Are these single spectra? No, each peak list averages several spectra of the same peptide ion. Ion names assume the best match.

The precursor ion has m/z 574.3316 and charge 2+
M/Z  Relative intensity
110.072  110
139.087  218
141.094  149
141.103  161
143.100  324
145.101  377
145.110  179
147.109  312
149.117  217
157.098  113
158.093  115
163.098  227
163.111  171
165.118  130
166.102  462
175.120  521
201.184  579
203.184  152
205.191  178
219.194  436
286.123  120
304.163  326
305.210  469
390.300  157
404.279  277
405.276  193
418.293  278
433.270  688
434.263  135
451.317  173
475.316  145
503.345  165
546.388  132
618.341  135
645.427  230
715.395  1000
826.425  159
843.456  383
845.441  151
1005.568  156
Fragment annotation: 158.09 = y1-17 | 175.12 = y1 | 286.12 = PGM internal | 305.21 = whole tag | 405.28 = a1 | 433.27 = b1 | 618.34 = y6 | 715.40 = y7
Ranked matches:
1. [+304.2054]-QPGMVGVR 0.90
Formula: C42[13C]7H86N15[15N]O13S
Monoisotopic mass: 1146.6486 Da
Bonds covered: 3 of 7
From protein: Iron-sulfur cluster assembly protein SufA (sufA, P77667)
Protein's organism: Escherichia coli
Stretches of unproven order: G3-V7

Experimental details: Taxon: Escherichia coli. MS2 fragmentation method: HCD.